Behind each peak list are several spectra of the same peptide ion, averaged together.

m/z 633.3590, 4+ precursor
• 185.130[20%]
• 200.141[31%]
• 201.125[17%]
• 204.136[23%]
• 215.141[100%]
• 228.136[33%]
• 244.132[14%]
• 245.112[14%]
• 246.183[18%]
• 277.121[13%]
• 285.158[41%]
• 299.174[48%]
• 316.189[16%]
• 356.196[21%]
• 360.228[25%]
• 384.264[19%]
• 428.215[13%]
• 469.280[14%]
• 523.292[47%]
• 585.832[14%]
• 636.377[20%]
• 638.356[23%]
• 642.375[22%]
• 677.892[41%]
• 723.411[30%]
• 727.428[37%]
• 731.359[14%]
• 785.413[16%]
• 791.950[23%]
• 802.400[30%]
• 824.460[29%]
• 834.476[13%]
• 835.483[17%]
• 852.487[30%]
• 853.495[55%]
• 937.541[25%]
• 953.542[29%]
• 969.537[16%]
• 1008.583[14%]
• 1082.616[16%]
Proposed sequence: [Carbamyl]-IAGINIPDHKHAVIALTSIYGVGK
Probability correct: 90%
Formula: C115H188N32O32
Calculated monoisotopic mass: 2529.4067 Da
Share of listed intensity explained: 37%
Backbone bonds with an ion: 11 of 23
From protein: Small ribosomal subunit protein uS13 (rpsM, P0A7S9)
Residues whose order the peaks leave open: I1-A2, I4-I6, P7-I14, G21-V22, G23-K24
Fragment assignments: a(2) 200.141 | y(2) 204.136 | b(2) 228.136 | b(3) 285.158 | internal AGIN 356.196 | y(4) 360.228 | y(9)^2 469.280 | y(5) 523.292 | y(6) 636.377 | y(7) 723.411 | y(8) 824.460 | y(9) 937.541 | y(18)^2 953.542 | y(10) 1008.583

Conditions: Origin (species): Escherichia coli. Fragment ions were generated by HCD.